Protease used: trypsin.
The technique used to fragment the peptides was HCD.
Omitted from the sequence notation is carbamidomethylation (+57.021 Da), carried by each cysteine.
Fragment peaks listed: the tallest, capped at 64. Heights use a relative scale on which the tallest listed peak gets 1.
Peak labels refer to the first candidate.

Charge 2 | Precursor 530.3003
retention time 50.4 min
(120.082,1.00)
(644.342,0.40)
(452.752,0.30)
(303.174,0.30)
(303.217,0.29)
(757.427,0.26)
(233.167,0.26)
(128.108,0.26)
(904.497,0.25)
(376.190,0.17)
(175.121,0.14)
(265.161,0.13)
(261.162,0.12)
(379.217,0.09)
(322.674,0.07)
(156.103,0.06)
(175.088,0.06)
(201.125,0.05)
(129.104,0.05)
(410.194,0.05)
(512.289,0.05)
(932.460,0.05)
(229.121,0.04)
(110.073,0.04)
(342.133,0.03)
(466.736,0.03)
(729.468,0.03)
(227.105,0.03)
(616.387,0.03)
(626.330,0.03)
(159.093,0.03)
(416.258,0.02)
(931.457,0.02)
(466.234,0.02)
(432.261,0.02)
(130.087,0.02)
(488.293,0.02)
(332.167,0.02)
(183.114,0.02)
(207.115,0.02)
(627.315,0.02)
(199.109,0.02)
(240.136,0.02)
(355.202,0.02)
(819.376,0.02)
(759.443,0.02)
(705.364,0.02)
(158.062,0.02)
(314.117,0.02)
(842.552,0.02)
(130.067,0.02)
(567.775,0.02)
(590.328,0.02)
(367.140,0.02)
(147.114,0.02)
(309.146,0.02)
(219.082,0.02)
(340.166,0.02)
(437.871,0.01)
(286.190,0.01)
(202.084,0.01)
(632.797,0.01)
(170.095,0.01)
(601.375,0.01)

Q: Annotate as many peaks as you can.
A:
  175.121 y1 +R
  303.217 y2 +K
  432.261 y3 +E
  265.161 y4(2+) +P
  644.342 y5 +D
  322.674 y5(2+)
  757.427 y6 +L
  379.217 y6(2+)
  904.497 y7 +F
  452.752 y7(2+)
  156.103 b1 +(+42.01)-I
  303.174 b2 +F
  416.258 b3 +L
  286.190 y2-NH3
  512.289 y4-NH3
  626.330 y5-H2O
  627.315 y5-NH3
  128.108 a1
  199.109 int PE-CO
  201.125 int LD-CO
  227.105 int PE
  229.121 int LD
  233.167 int FL-CO
  261.162 int FL
  342.133 int DPE
  355.202 int PEK
  376.190 int FLD
  120.082 Imm-F

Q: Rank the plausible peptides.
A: {"(+42.01)-IFLDPEKR": "firm, 99%"}